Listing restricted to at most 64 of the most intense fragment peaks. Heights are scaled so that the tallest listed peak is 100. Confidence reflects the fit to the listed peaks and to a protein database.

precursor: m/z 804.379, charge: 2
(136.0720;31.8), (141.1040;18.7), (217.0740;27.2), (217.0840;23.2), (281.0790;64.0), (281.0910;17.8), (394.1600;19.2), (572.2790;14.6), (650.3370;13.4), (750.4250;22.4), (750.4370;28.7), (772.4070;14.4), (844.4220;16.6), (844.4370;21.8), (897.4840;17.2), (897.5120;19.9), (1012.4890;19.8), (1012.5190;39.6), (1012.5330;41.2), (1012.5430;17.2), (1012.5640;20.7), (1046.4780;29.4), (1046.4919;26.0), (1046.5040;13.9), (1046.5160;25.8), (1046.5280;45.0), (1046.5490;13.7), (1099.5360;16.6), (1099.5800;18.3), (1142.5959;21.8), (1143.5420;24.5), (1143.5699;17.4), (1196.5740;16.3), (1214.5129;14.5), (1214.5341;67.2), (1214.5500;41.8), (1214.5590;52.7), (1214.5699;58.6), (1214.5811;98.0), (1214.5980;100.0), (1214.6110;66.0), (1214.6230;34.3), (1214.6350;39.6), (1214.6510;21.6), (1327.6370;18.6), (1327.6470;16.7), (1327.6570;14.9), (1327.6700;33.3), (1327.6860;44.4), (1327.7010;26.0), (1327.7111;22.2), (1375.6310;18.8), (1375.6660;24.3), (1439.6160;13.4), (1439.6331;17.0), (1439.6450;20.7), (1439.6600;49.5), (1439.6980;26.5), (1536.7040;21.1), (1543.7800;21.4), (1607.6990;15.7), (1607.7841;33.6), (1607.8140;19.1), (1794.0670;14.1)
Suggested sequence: APPNRTIFDSDLM[+15.9949]D
Match confidence: 0.99
Lower-ranked matches: none
Calculated mass: 1606.7297 Da; Precursor neutral mass: 1606.743 Da; Order taken from the database: P3-I7, M13-D14
Peak annotations: 1214.5811 is b11; 281.0790 is y2; 1012.5190 is b9; 1327.6700 is b12; 217.0840 is y2-CH4SO; 750.4250 is b7; 1536.7040 is y13; 1439.6450 is y12; 394.1600 is y3; 1375.6310 is y12-CH4SO; 141.1040 is a2; 897.4840 is b8; 1099.5360 is b10; 1196.5740 is b11-H2O

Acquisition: The biological material was derived from Homo sapiens. These peptides were analyzed without prior protease digestion. Measured on TripleTOF 5600.